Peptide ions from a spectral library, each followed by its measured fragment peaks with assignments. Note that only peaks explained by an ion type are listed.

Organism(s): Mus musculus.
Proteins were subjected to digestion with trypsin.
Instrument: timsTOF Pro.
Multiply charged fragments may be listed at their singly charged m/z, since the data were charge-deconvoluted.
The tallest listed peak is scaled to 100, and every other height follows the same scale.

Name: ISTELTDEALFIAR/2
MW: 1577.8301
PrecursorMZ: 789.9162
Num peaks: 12
246.15 12 y2
342.21 8 y3-NH3
431.21 32 b4
506.31 14 y4
690.43 44 y6
760.36 9 b7
780.91 9 parent-H2O^2
819.46 16 y7
934.50 51 y8
1035.54 100 y9
1148.62 13 y10
1277.66 12 y11
ID confidence: 99%

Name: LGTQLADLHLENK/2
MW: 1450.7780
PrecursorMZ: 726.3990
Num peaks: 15
287.13 18 internal-GTQ
400.22 14 b4
503.28 11 y4
596.32 23 b11^2
640.34 32 y5
641.33 10 y11^2
753.43 40 y6
851.44 10 y7-NH3
868.46 34 y7
939.50 100 y8
1035.55 21 y9-NH3
1052.59 38 y9
1162.61 57 y10-H2O
1191.62 12 b11
1263.69 30 y11-H2O
ID confidence: 99%

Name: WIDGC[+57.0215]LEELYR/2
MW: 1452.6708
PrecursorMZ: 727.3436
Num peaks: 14
272.17 25 a2
300.17 4 b2
415.19 6 b3
451.26 3 y3
562.30 3 y4-H2O
580.31 17 y4
709.35 23 y5
718.34 3 parent-H2O^2
822.44 36 y6
982.47 15 y7
1039.49 37 y8
1136.51 4 y9-H2O
1154.52 100 y9
1267.60 11 y10
ID confidence: 99%